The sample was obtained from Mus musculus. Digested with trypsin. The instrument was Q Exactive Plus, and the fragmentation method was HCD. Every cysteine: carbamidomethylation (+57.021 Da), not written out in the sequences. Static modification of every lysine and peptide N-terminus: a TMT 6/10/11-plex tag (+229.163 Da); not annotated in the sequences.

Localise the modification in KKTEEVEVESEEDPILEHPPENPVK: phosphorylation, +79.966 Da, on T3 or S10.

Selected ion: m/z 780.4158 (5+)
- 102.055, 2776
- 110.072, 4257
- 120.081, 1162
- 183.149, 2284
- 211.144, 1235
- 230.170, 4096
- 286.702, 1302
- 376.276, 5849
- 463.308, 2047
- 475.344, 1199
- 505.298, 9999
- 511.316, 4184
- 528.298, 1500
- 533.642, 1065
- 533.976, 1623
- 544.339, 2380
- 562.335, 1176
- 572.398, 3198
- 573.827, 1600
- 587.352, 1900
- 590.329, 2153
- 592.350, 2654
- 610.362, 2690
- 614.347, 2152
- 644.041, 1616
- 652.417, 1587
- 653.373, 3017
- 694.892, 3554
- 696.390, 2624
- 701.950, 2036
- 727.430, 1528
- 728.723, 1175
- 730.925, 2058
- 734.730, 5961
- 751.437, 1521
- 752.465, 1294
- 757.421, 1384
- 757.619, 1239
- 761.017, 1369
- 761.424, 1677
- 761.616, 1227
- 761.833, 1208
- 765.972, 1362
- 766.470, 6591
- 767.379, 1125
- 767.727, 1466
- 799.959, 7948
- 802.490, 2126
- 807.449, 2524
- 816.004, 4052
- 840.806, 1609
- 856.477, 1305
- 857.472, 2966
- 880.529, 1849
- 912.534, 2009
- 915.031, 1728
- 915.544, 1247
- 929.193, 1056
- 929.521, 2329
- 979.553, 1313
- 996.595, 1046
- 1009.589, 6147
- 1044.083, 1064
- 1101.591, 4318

site: S10 | peptide: KKTEEVEVES[Phospho]EEDPILEHPPENPVK. It is S10, and not T3, that fits b7^3 at 511.316, b7^2 at 766.470 and b8^2 at 816.004.

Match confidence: very strong, 99%
Ion assignments: y1 376.276; y2 475.344; y3 572.398; y3^2 286.702; y6 912.534; y7 1009.589; y7^2 505.298; y8^2 573.827; y10^2 694.892; y11^2 751.437; y12^2 799.959; y12^3 533.642; y13^2 857.472; b5^2 652.417; b6^2 701.950; b7^2 766.470; b7^3 511.316; b8^2 816.004; b8^3 544.339; b9^2 880.529; b9^3 587.352; b10-H3PO4^2 915.031; b11-H3PO4^2 979.553; b12-H3PO4^2 1044.083; b13-H3PO4^2 1101.591; internal-PI-CO 183.149; internal-PI 211.144; internal-PILEH 590.329; E immonium 102.055; H immonium 110.072; intact tag 230.170; y12^3+i 533.976